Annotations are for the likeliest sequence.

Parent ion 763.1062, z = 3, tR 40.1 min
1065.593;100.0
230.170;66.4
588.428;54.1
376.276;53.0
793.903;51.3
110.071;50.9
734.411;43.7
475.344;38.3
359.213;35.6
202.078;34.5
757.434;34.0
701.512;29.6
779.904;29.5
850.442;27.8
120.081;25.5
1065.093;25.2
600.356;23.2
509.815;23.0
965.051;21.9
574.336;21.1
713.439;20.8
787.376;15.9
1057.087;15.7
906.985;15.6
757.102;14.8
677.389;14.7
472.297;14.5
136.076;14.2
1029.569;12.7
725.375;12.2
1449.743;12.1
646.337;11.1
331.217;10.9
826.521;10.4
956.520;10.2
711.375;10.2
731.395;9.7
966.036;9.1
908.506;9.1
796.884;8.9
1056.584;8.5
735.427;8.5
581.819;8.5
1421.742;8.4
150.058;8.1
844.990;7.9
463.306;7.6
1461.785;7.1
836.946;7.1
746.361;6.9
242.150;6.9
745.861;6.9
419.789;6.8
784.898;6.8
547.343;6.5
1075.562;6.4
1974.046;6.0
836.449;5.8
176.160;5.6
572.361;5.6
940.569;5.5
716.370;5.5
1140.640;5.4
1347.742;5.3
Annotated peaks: {"376.276": "y1", "475.344": "y2", "588.428": "y3", "701.512": "y4", "419.789": "y5 2+", "463.306": "y6 2+", "574.336": "y8 2+", "1347.742": "y10", "1461.785": "y11", "731.395": "y11 2+", "908.506": "y14 2+", "965.051": "y15 2+", "359.213": "b1", "472.297": "b2", "600.356": "b3", "713.439": "b4", "826.521": "b5", "940.569": "b6", "1140.640": "b8", "1449.743": "b11", "793.903": "b12 2+", "850.442": "b13 2+", "906.985": "b14 2+", "956.520": "b15 2+", "784.898": "b12-H2O 2+", "331.217": "a1", "572.361": "a3", "1421.742": "a11", "757.102": "p-H2O 3+", "757.434": "p-NH3 3+", "242.150": "internal LQ", "110.071": "imm(H)", "230.170": "whole tag"}
Proposed peptides:
  [+229.1629]-ELQLINAEEASHLIVK[+229.1629], carrying a sodium ion in place of a proton (+21.982 Da) at an undetermined site (0.90)
Observed mass: 2286.297 Da

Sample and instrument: The sample was sourced from Chryseobacterium sp. P567. Sample conditions: strain: WX1; material: cells; time: 24 h; medium: doxycycline degradation medium. The digestion used trypsin. Run on Orbitrap Exploris 480, fragmented with HCD.